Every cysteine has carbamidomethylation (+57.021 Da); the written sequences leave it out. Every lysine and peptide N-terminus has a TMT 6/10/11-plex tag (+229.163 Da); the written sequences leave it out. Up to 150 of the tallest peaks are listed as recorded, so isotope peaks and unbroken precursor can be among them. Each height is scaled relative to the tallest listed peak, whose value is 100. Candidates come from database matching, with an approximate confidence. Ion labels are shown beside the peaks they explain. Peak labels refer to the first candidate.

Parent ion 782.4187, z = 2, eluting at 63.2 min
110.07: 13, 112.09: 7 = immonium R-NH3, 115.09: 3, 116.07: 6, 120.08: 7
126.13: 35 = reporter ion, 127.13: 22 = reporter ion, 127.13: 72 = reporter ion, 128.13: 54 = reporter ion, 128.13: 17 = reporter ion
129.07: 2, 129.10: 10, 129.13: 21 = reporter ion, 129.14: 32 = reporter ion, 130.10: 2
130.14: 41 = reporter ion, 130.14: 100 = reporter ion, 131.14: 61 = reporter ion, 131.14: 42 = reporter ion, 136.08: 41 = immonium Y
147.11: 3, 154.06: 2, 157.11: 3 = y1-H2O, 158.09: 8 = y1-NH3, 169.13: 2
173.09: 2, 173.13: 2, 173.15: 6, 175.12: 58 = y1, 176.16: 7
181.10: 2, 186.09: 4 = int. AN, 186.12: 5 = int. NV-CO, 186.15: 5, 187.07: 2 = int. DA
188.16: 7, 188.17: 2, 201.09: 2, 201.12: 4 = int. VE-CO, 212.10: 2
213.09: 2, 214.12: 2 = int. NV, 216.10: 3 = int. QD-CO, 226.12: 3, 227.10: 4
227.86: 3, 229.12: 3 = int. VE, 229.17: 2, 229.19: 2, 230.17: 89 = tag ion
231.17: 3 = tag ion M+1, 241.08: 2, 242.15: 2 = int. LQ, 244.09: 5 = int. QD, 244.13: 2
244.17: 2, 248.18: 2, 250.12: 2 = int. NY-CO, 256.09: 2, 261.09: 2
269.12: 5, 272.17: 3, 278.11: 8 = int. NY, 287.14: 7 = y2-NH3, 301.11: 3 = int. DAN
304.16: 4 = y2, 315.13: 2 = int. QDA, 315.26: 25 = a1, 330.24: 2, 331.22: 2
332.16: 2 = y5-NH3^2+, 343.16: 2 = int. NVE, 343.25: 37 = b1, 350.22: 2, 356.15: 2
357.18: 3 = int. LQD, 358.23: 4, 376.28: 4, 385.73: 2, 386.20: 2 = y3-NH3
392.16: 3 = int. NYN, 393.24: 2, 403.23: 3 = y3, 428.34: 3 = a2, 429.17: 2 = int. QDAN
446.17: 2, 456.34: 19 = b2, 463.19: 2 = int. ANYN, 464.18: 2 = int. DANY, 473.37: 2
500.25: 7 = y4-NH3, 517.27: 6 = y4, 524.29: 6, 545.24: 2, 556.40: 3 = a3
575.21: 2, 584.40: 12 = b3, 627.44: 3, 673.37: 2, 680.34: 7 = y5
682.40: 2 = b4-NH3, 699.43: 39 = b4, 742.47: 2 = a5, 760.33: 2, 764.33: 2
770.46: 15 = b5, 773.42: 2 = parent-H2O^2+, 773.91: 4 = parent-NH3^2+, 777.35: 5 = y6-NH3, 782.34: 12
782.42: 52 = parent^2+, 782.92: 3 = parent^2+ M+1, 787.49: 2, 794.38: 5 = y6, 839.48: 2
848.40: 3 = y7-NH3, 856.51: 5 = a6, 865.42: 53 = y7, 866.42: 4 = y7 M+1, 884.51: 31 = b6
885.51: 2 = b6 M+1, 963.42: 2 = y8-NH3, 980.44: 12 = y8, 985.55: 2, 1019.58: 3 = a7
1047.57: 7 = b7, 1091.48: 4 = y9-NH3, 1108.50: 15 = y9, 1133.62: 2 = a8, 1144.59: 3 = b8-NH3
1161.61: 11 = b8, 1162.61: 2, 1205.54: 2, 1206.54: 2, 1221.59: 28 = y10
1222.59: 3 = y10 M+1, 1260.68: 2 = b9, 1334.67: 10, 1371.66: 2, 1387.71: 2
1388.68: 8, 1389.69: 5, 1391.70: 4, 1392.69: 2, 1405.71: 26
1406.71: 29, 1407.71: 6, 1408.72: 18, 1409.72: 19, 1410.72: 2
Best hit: LLQDANYNVER, probability 99%
Chemical formula: C65[13C]4H111N18[15N]O22; Monoisotopic mass: 1562.8256 Da; Backbone bonds with an ion: 10 of 10; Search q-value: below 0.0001; Observed mass: 1562.823 Da; Stretches of unproven order: none

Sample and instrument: The sample originates from Drosophila melanogaster. Recorded for this sample: extract: iPOND streptavidin pull-down of EdU-labelled nascent chromatin; multiplexed conditions: EdU pulse and thymidine chase replicates. The protein sample was treated with trypsin for digestion. Peptides were fragmented with HCD.